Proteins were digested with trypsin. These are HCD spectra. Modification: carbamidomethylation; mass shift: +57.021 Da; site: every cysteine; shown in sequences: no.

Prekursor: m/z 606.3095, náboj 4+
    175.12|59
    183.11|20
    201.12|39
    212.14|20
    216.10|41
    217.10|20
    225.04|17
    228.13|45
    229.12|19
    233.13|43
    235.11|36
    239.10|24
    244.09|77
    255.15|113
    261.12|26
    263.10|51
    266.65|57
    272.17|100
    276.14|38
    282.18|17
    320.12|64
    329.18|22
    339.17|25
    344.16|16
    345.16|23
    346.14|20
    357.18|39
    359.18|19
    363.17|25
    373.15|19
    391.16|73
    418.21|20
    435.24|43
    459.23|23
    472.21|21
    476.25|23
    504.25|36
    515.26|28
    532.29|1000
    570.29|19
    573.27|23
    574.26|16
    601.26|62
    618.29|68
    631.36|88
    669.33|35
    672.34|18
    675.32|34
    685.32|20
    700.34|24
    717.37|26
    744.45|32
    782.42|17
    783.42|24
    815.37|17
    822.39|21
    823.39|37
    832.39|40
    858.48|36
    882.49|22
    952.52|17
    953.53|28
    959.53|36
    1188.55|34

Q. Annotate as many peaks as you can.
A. 175.12 (y1) | 272.17 (y2) | 435.24 (y3) | 532.29 (y4) | 266.65 (y4^2) | 631.36 (y5) | 744.45 (y6) | 858.48 (y7) | 959.53 (y8) | 263.10 (b2) | 320.12 (b3) | 391.16 (b4) | 504.25 (b5) | 618.29 (b6) | 832.39 (b8) | 1188.55 (b11) | 255.15 (y2-17) | 418.21 (y3-17) | 515.26 (y4-17) | 373.15 (b4-18) | 601.26 (b6-17) | 700.34 (b7-17) | 235.11 (a2) | 363.17 (a4) | 476.25 (a5) | 201.12 (int. DL-28) | 216.10 (int. TN) | 228.13 (int. LN) | 229.12 (int. DL) | 233.13 (int. PY-28) | 244.09 (int. NE) | 261.12 (int. PY) | 276.14 (int. FQ) | 329.18 (int. TNL) | 339.17 (int. LNE-18) | 357.18 (int. LNE) | 472.21 (int. DLNE)

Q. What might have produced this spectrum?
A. FDGALNVDLNEFQTNLVPYPR
Confidence: 99%

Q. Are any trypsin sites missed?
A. There are none.

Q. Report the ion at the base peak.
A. The peak at m/z 532.29 comes from y4, that is, the last 4 residues (PYPR), charge 1+.

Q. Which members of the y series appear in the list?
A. y1, y2, y3, y4, y5, y6, y7 and y8.

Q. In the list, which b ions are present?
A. b2, b3, b4, b5, b6, b8 and b11.